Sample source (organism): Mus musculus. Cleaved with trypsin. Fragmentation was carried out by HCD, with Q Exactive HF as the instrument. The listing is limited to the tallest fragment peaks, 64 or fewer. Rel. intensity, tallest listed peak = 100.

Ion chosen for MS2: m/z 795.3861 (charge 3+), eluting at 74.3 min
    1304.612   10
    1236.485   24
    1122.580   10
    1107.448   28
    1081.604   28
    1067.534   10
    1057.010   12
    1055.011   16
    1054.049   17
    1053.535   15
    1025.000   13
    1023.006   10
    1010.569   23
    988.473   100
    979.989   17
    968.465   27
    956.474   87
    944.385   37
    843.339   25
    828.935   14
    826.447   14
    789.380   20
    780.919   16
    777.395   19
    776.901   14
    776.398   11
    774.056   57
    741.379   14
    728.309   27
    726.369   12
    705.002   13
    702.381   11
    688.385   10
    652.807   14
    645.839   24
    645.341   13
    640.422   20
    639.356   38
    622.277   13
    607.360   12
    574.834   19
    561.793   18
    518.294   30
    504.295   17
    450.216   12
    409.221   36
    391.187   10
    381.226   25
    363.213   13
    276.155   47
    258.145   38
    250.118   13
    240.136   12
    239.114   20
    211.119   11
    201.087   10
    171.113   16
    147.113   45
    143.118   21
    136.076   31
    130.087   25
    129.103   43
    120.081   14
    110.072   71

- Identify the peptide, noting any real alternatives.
  - GLTHPIRM[+15.9949]LLEYTDSSYDEK (0.99)

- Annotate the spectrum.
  {"147.113": "y1 +K", "276.155": "y2 +E", "391.187": "y3 +D", "728.309": "y6 +SSY", "843.339": "y7 +D", "944.385": "y8 +T", "1107.448": "y9 +Y", "1236.485": "y10 +E", "988.473": "y16++", "1057.010": "y17++ +H", "705.002": "y17+++", "171.113": "b2 +GL", "409.221": "b4 +TH", "518.294": "b9++", "574.834": "b10++ +L", "639.356": "b11++ +E", "828.935": "b14++ +YTD", "1055.011": "b18++", "129.103": "y1-H2O", "130.087": "y1-NH3", "258.145": "y2-H2O", "956.474": "y16-CH4SO++", "1025.000": "y17-CH4SO++", "143.118": "a2", "381.226": "a4", "774.056": "parent-CH4SO+++", "789.380": "parent-H2O+++", "211.119": "internal TH-CO", "239.114": "internal TH", "110.072": "H immonium", "136.076": "Y immonium"}